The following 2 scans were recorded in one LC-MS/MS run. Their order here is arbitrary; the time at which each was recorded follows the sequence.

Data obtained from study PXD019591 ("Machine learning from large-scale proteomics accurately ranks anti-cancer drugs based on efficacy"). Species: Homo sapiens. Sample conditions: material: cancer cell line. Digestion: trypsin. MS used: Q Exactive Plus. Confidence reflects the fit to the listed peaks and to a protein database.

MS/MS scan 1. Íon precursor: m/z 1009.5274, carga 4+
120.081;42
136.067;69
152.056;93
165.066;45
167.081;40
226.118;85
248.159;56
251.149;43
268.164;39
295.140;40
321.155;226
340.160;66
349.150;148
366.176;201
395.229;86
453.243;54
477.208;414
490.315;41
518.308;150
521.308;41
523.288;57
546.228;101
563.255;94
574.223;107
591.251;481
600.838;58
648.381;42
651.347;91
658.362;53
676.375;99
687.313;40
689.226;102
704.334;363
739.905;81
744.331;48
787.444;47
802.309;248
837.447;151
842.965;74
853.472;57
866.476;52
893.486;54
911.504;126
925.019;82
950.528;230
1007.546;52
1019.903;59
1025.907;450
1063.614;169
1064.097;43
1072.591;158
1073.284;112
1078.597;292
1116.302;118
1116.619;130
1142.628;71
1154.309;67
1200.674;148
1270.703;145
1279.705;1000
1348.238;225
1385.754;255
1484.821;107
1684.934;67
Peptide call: [Gln->pyro-Glu]-QAS[Phospho]PQNLGTPGLLHPQTSPLLHSLVGQHILSVQQFTK
ID confidence: very strong, 99%
Fragment ions:
mz,ion
1279.705,y23^2+
591.251,b6-H3PO4
1025.907,y28^3+
477.208,b5-H3PO4
704.334,b7-H3PO4
1078.597,y30^3+
1385.754,y12
802.309,b7
950.528,y8
1348.238,y24^2+
1063.614,y9
837.447,y7
518.308,int(PGLLH)
1200.674,y10
349.150,b4-H3PO4
1270.703,y23-H2O^2+
1116.619,y20^2+
911.504,y16^2+
1116.302,y31^3+
1484.821,y13
689.226,b6
651.347,y5
395.229,y3
226.118,int(PQ)
842.965,y15^2+
1154.309,y32^3+
1684.934,y15
340.160,int(PQN)
600.838,y10^2+
523.288,y4
853.472,y23^3+
248.159,y2
453.243,int(PQNL)
165.066,b2-H2O
251.149,int(LH)
1064.097,y19-H2O^2+
120.081,Imm-F
268.164,int(PGL)
Eluted at 67.2 min

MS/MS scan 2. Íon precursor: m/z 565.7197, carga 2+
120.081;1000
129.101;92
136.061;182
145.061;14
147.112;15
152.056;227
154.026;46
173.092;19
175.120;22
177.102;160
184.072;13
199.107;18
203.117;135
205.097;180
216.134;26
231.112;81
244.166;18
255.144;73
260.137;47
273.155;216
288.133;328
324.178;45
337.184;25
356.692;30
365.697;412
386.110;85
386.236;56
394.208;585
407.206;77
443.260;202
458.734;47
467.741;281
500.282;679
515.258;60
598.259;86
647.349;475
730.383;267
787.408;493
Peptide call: FGT[Phospho]FGGLGS[Phospho]K
ID confidence: very strong, 99%
Fragment ions:
mz,ion
120.081,Imm-F
500.282,y6-H3PO4
647.349,y7-H3PO4
288.133,b3-H3PO4
273.155,y3-H3PO4
443.260,y5-H3PO4
205.097,b2
177.102,a2
129.101,y1-H2O
598.259,y6
386.110,b3
386.236,y4-H3PO4
324.178,y7-H3PO4^2+
216.134,y2-H3PO4
147.112,y1
Eluted at 60.7 min